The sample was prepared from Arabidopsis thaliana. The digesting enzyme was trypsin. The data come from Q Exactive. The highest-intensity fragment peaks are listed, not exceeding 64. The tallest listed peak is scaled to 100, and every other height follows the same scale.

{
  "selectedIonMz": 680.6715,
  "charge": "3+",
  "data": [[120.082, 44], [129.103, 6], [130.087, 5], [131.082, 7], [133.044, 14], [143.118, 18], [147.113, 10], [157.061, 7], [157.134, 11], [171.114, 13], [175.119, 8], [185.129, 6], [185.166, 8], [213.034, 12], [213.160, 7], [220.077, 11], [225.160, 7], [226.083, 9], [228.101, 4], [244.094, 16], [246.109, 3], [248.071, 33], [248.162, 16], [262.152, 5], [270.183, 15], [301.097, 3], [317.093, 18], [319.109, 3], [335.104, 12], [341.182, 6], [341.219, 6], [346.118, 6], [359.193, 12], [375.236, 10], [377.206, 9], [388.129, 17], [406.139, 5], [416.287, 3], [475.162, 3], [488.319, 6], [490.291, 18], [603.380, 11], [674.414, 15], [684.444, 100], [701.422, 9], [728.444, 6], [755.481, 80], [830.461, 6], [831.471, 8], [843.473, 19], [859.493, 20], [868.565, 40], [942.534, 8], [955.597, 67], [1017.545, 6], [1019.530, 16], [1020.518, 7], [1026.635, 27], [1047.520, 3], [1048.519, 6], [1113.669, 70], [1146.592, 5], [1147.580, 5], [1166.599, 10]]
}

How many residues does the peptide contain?
Its length is 19 residues.

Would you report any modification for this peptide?
Yes, list carbamidomethylation on C5 and carbamidomethylation on C11.

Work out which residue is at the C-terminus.
Lysine (K).

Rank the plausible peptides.
GLVAC[+57.0215]TGSQFC[+57.0215]GQAIIETK
Match confidence: secure
Also possible: none found

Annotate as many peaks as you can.
- 147.11: y1
- 248.16: y2
- 377.21: y3
- 490.29: y4
- 603.38: y5
- 674.41: y6
- 859.49: y8
- 1019.53: y9
- 1166.60: y10
- 171.11: b2
- 270.18: b3
- 341.22: b4
- 129.10: y1-18
- 130.09: y1-17
- 359.19: y3-18
- 143.12: a2
- 228.10: int(TGS-18)
- 246.11: int(TGS)
- 301.10: int(C[+57.0215]TG-18)
- 319.11: int(C[+57.0215]TG)
- 346.12: int(C[+57.0215]GQ)
- 406.14: int(C[+57.0215]TGS)
- 120.08: F immonium
- 133.04: C(cam) immonium